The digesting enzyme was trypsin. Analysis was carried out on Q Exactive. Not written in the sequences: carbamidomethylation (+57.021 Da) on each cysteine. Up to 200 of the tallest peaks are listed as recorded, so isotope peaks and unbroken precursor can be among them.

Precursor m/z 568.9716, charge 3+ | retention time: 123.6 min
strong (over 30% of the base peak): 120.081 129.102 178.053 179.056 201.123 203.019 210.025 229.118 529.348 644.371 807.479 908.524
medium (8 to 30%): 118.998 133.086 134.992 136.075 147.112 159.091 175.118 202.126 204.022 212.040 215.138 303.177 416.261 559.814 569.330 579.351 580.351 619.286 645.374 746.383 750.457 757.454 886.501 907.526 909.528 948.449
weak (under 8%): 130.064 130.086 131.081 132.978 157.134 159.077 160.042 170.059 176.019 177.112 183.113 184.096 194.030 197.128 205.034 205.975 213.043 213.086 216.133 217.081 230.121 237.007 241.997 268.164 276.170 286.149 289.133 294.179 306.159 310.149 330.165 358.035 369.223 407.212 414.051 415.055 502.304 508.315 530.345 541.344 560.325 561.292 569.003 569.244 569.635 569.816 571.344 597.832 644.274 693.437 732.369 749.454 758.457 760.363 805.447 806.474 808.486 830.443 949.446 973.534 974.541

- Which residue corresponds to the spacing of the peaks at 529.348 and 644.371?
  For a gap of 115.023, the match is aspartate (D), with residue mass 115.027.

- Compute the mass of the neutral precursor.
  Multiplying (m/z − 1.00728) by 3 gives a neutral mass of 1703.893 Da.

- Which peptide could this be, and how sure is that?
  FKMPDISEIDLIQR
Reliability: 99%

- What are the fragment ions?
  120.081 [immonium F]; 175.118 [y1]; 276.170 [b2]; 286.149 [y2-NH3]; 303.177 [y2]; 310.149 [b5++]; 330.165 [int. ISE]; 407.212 [b3]; 416.261 [y3]; 529.348 [y4]; 619.286 [b5]; 644.371 [y5]; 645.374 [y5 M+1]; 732.369 [b6]; 757.454 [y6]; 758.457 [y6 M+1]; 886.501 [y7]; 948.449 [b8]; 949.446 [b8 M+1]; 973.534 [y8]; 974.541 [y8 M+1]

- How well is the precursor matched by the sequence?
  Calculated m/z: 568.9712; error: +0.8 ppm.